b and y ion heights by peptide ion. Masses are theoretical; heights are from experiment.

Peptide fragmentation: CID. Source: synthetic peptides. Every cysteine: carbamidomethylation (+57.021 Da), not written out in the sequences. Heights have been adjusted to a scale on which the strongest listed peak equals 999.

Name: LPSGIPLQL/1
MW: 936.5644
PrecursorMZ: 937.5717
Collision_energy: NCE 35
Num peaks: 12
298.176 2 b(3)
355.198 78 b(4)
373.245 13 y(3)
468.282 227 b(5)
470.297 999 y(4)
565.334 72 b(6)
583.381 26 y(5)
640.403 14 y(6)
678.419 155 b(7)
727.435 19 y(7)
806.477 375 b(8)
824.488 107 y(8)

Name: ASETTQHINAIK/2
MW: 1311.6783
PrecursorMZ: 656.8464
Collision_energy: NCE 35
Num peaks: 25
260.197 170 y(2)
288.119 59 b(3)
331.234 276 y(3)
389.167 61 b(4)
412.243 96 y(7)++
445.277 498 y(4)
462.767 156 y(8)++
490.214 52 b(5)
491.733 101 b(9)++
513.291 999 y(9)++
527.252 208 b(10)++
558.361 573 y(5)
577.812 765 y(10)++
618.273 133 b(6)
621.328 557 y(11)++
695.420 882 y(6)
755.332 301 b(7)
823.478 470 y(7)
868.416 631 b(8)
924.526 676 y(8)
982.459 346 b(9)
1025.574 444 y(9)
1053.496 639 b(10)
1166.580 971 b(11)
1241.648 8 y(11)

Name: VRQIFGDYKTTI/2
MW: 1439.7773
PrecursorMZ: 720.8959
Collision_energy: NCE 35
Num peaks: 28
233.150 25 y(2)
256.177 32 b(2)
334.197 32 y(3)
351.208 4 b(6)++
384.235 30 b(3)
399.206 4 y(7)++
408.722 35 b(7)++
462.292 92 y(4)
490.253 25 b(8)++
497.319 161 b(4)
529.282 15 y(9)++
554.301 106 b(9)++
593.311 17 y(10)++
604.825 900 b(10)++
625.356 445 y(5)
644.388 306 b(5)
655.349 571 b(11)++
671.362 25 y(11)++
701.409 93 b(6)
740.383 7 y(6)
797.404 87 y(7)
816.436 999 b(7)
944.472 62 y(8)
979.500 479 b(8)
1057.556 6 y(9)
1107.595 512 b(9)
1185.615 26 y(10)
1208.642 15 b(10)

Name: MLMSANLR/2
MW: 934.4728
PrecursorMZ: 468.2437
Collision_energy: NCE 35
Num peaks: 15
175.119 15 y(1)
245.132 400 b(2)
288.203 11 y(2)
346.181 85 y(6)++
376.172 108 b(3)
402.246 75 y(3)
402.723 75 y(7)++
463.204 5 b(4)
473.283 31 y(4)
534.241 25 b(5)
560.315 327 y(5)
648.284 6 b(6)
691.356 999 y(6)
761.368 9 b(7)
804.440 82 y(7)

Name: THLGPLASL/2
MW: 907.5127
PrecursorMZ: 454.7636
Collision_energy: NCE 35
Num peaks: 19
132.102 65 y(1)
205.113 1 b(4)++
219.134 624 y(2)
239.114 44 b(2)
290.171 152 y(3)
310.182 2 b(6)++
345.700 39 b(7)++
352.198 56 b(3)
389.216 618 b(8)++
403.255 6 y(4)
404.240 5 y(8)++
409.219 28 b(4)
500.308 24 y(5)
506.272 4 b(5)
557.329 40 y(6)
619.356 273 b(6)
670.413 55 y(7)
690.393 999 b(7)
777.425 527 b(8)

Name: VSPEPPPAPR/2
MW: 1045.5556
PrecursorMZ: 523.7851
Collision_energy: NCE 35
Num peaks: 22
175.119 1 y(1)
187.108 14 b(2)
269.161 1 y(5)++
272.172 3 y(2)
284.160 1 b(3)
317.687 63 y(6)++
343.209 2 y(3)
382.208 2 y(7)++
413.203 60 b(4)
430.735 999 y(8)++
440.262 15 y(4)
474.251 41 y(9)++
510.256 4 b(5)
537.314 8 y(5)
607.309 2 b(6)
634.367 139 y(6)
704.361 5 b(7)
763.410 5 y(7)
775.398 4 b(8)
860.462 59 y(8)
872.451 2 b(9)
947.495 16 y(9)

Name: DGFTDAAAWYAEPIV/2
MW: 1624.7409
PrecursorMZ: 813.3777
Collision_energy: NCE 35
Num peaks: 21
320.124 7 b(3)
328.223 121 y(3)
421.172 14 b(4)
457.266 52 y(4)
528.303 28 y(5)
536.199 30 b(5)
607.236 58 b(6)
678.273 489 b(7)
691.366 999 y(6)
749.310 191 b(8)
877.445 146 y(7)
935.389 947 b(9)
948.483 83 y(8)
1019.520 52 y(9)
1090.557 21 y(10)
1098.453 38 b(10)
1169.490 107 b(11)
1205.584 4 y(11)
1298.532 171 b(12)
1306.631 11 y(12)
1395.585 19 b(13)

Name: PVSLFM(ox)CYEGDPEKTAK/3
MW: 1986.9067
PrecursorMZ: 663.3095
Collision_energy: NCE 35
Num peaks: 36
197.128 17 b(2)
218.150 3 y(2)
224.150 1 y(4)++
284.160 22 b(3)
319.198 9 y(3)
337.198 56 y(6)++
394.711 4 y(7)++
397.245 13 b(4)
423.222 15 y(8)++
447.293 17 y(4)
487.743 9 y(9)++
544.313 18 b(5)
569.275 17 y(10)++
576.335 9 y(5)
649.290 26 y(11)++
673.388 73 y(6)
691.348 21 b(6)
722.808 52 y(12)++
788.415 17 y(7)
796.342 138 y(13)++
835.365 6 b(14)++
845.436 49 y(8)
851.379 18 b(7)
852.884 39 y(14)++
896.400 999 y(15)++
921.408 12 b(16)++
945.934 103 y(16)++
974.479 23 y(9)
1014.442 8 b(8)
1137.542 5 y(10)
1143.485 12 b(9)
1200.506 1 b(10)
1297.573 7 y(11)
1315.533 21 b(11)
1541.629 3 b(13)
1669.724 1 b(14)

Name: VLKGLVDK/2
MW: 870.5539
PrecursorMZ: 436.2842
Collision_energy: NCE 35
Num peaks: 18
147.113 67 y(1)
213.160 162 b(2)
256.184 1 b(5)++
262.140 72 y(2)
305.718 1 b(6)++
330.208 330 y(6)++
341.255 19 b(3)
361.208 47 y(3)
363.231 2 b(7)++
386.750 309 y(7)++
398.276 37 b(4)
474.292 27 y(4)
511.360 39 b(5)
531.314 637 y(5)
610.429 68 b(6)
659.409 999 y(6)
725.456 164 b(7)
772.493 108 y(7)

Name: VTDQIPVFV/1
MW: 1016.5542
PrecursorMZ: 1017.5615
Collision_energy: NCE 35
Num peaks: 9
316.150 11 b(3)
364.223 8 y(3)
444.209 23 b(4)
461.276 999 y(4)
557.293 297 b(5)
574.360 48 y(5)
654.346 20 b(6)
753.414 254 b(7)
900.483 485 b(8)

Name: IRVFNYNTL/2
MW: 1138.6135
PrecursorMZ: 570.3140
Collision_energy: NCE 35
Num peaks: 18
233.150 90 y(2)
270.192 72 b(2)
347.193 28 y(3)
369.261 25 b(3)
397.221 7 b(6)++
454.243 31 b(7)++
504.767 999 b(8)++
510.256 51 y(4)
513.772 10 y(8)++
516.329 91 b(4)
624.299 39 y(5)
630.372 152 b(5)
771.367 14 y(6)
793.436 166 b(6)
870.436 61 y(7)
907.478 230 b(7)
1008.526 83 b(8)
1026.537 4 y(8)

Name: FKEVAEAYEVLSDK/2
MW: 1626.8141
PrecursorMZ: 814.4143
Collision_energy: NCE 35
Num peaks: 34
262.140 24 y(2)
276.171 145 b(2)
349.172 151 y(3)
388.203 21 b(7)++
405.213 203 b(3)
427.219 15 y(7)++
462.256 135 y(4)
504.282 223 b(4)
527.259 7 y(9)++
534.256 3 b(9)++
561.324 156 y(5)
575.319 240 b(5)
583.790 15 b(10)++
612.311 3 y(11)++
640.332 11 b(11)++
676.833 20 y(12)++
690.367 159 y(6)
704.361 185 b(6)
740.880 269 y(13)++
741.362 269 b(13)++
775.398 201 b(7)
853.430 371 y(7)
924.467 538 y(8)
938.462 159 b(8)
1053.510 703 y(9)
1067.504 128 b(9)
1124.547 999 y(10)
1166.573 166 b(10)
1223.615 615 y(11)
1279.657 248 b(11)
1352.658 905 y(12)
1366.689 51 b(12)
1480.753 2 y(13)
1481.716 85 b(13)

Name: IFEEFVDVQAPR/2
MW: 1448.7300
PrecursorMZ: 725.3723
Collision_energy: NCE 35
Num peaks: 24
261.160 98 b(2)
272.172 353 y(2)
343.185 668 y(6)++
343.209 668 y(3)
390.202 86 b(3)
466.253 7 y(8)++
471.267 636 y(4)
519.245 189 b(4)
570.336 274 y(5)
595.296 151 y(10)++
666.313 298 b(5)
668.830 101 y(11)++
685.363 999 y(6)
765.382 484 b(6)
784.431 654 y(7)
880.409 255 b(7)
931.500 408 y(8)
979.477 590 b(8)
1060.542 251 y(9)
1107.536 679 b(9)
1178.573 561 b(10)
1189.585 249 y(10)
1275.626 8 b(11)
1336.653 4 y(11)

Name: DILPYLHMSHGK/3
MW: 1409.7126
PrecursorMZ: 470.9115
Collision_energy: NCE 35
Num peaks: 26
147.113 2 y(1)
171.100 2 y(3)++
204.134 1 y(2)
229.118 197 b(2)
280.136 1 y(5)++
341.193 6 y(3)
342.202 58 b(3)
348.666 12 y(6)++
405.208 3 y(7)++
428.225 5 y(4)
439.255 6 b(4)
486.740 4 y(8)++
492.255 3 b(8)++
535.266 307 y(9)++
535.771 157 b(9)++
559.266 2 y(5)
591.808 999 y(10)++
602.318 2 b(5)
604.300 2 b(10)++
648.350 16 y(11)++
696.325 1 y(6)
715.403 6 b(6)
809.409 2 y(7)
852.461 1 b(7)
1069.525 1 y(9)
1070.534 1 b(9)